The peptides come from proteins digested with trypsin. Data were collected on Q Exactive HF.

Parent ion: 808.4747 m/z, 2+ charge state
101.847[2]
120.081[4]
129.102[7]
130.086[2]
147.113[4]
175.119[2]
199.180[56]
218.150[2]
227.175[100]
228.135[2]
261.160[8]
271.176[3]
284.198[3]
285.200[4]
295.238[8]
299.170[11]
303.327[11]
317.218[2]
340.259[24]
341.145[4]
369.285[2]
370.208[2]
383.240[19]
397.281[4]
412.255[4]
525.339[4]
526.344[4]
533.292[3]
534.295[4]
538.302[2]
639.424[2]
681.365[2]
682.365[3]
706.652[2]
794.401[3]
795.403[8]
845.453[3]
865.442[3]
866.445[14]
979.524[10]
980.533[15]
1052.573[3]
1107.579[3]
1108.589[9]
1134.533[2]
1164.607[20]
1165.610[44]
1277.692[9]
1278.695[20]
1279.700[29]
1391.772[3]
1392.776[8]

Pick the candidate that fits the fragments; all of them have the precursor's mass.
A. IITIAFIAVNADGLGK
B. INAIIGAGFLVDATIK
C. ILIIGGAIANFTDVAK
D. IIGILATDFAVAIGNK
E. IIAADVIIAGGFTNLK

C

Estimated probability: 99%
Annotated peaks: 227.175 [b2] | 199.180 [a2] | 340.259 [b3] | 299.170 [internal IAN] | 129.102 [y1-H2O] | 120.081 [Imm-F] | 397.281 [internal LIIG] | 147.113 [y1] | 284.198 [internal IIG] | 533.292 [y5] | 794.401 [y7] | 865.442 [y8] | 218.150 [y2] | 317.218 [y3] | 228.135 [internal IGG] | 370.208 [internal AIAN] | 130.086 [y1-NH3]